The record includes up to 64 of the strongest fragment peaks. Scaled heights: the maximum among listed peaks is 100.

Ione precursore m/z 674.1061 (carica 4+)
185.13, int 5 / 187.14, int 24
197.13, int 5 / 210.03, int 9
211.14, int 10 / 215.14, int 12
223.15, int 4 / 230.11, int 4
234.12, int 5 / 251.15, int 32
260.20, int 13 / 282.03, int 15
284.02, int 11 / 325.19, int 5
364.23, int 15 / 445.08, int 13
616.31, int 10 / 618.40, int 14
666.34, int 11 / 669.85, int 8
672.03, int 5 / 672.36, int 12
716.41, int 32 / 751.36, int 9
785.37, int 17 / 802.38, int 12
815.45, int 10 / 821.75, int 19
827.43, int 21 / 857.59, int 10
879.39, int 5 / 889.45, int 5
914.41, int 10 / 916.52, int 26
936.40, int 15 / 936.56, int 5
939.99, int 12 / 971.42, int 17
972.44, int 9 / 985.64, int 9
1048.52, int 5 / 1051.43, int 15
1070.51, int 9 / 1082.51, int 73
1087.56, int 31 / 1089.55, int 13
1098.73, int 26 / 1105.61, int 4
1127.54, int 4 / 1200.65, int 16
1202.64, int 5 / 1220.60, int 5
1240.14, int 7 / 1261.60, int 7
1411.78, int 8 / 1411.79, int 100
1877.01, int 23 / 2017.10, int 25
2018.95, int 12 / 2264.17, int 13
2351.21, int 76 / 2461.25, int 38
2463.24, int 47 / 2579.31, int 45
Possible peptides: {"LTQSYSHGLASHPLIGDTVGQRLDK": "high"}
Modifications: none | Monoisotopic mass: 2692.3933 Da | Precursor mass error: +0.7 ppm | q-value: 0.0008 | Neutral mass: 2692.395 Da | Order not fixed by the main ion series: L1-T2, Y5-S6, G8-H12, P13-D17, T18-V19, G20-K25
Fragment matches:
185.13, int 5 = ? / 187.14, int 24 = a2
197.13, int 5 = b2-18 / 210.03, int 9 = ?
211.14, int 10 = ? / 215.14, int 12 = b2
223.15, int 4 = ? / 230.11, int 4 = ?
234.12, int 5 = ? / 251.15, int 32 = ?
260.20, int 13 = ? / 282.03, int 15 = ?
284.02, int 11 = ? / 325.19, int 5 = b3-18
364.23, int 15 = ? / 445.08, int 13 = ?
616.31, int 10 = ? / 618.40, int 14 = ?
666.34, int 11 = ? / 669.85, int 8 = prec-17^4
672.03, int 5 = y19^3 / 672.36, int 12 = ?
716.41, int 32 = y6 / 751.36, int 9 = ?
785.37, int 17 = ? / 802.38, int 12 = ?
815.45, int 10 = ? / 821.75, int 19 = ?
827.43, int 21 = ? / 857.59, int 10 = ?
879.39, int 5 = ? / 889.45, int 5 = b17^2
914.41, int 10 = ? / 916.52, int 26 = y8
936.40, int 15 = ? / 936.56, int 5 = ?
939.99, int 12 = ? / 971.42, int 17 = ?
972.44, int 9 = ? / 985.64, int 9 = ?
1048.52, int 5 = ? / 1051.43, int 15 = ?
1070.51, int 9 = ? / 1082.51, int 73 = ?
1087.56, int 31 = ? / 1089.55, int 13 = ?
1098.73, int 26 = ? / 1105.61, int 4 = ?
1127.54, int 4 = b11-18 / 1200.65, int 16 = ?
1202.64, int 5 = ? / 1220.60, int 5 = ?
1240.14, int 7 = y23^2 / 1261.60, int 7 = ?
1411.78, int 8 = ? / 1411.79, int 100 = y13
1877.01, int 23 = y18 / 2017.10, int 25 = ?
2018.95, int 12 = ? / 2264.17, int 13 = y21
2351.21, int 76 = y22 / 2461.25, int 38 = y23-18
2463.24, int 47 = ? / 2579.31, int 45 = ?

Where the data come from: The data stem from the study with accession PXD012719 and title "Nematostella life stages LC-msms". The material is from Nematostella vectensis. Digestion: trypsin. Instrument = Q Exactive. Fragment m/z values are singly charged equivalents where a charge could be assigned, and as recorded otherwise.